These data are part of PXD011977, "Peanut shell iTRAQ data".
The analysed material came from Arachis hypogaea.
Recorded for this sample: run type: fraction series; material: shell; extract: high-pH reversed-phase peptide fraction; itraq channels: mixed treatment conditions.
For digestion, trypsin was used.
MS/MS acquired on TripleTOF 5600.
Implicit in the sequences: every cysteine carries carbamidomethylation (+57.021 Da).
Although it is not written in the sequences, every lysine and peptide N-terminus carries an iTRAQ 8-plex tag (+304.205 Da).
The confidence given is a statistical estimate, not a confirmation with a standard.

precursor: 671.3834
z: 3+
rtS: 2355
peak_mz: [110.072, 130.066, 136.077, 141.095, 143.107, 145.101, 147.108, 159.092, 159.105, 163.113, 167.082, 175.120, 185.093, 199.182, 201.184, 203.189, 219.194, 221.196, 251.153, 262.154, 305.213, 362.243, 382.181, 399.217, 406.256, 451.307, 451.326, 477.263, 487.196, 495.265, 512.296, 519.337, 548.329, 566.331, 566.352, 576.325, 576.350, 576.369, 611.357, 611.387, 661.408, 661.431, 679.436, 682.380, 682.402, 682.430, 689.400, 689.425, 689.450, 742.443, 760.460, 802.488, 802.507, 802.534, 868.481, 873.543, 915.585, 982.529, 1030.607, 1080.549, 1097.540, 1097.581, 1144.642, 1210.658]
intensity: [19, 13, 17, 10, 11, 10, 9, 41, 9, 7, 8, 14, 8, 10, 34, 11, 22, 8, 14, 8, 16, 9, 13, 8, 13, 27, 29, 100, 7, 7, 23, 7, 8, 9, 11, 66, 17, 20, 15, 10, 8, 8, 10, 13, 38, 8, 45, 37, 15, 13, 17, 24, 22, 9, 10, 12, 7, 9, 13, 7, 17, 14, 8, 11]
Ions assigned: 175.120 -> y(1), 262.154 -> y(2), 399.217 -> y(3), 512.296 -> y(4), 611.357 -> y(5), 682.402 -> y(6), 868.481 -> y(7), 982.529 -> y(8), 1097.540 -> y(9), 477.263 -> b(2), 576.325 -> b(3), 689.425 -> b(4), 802.488 -> b(5), 915.585 -> b(6), 1030.607 -> b(7), 1144.642 -> b(8), 382.181 -> y(3)-NH3, 495.265 -> y(4)-NH3, 548.329 -> a(3), 251.153 -> LH internal, 487.196 -> DNWA internal, 110.072 -> immonium H, 159.092 -> immonium W, 305.213 -> intact tag
Peptide call: GDVLLIDNWAVLHSR - near certain
Mods: only the fixed ones | Elemental formula: C84[13C]7H146N25[15N]O25 | Monoisotopic mass: 2011.1158 Da | Explained intensity: 48% | Bond coverage: 13 of 14 | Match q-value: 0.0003 | Observed mass: 2011.128 Da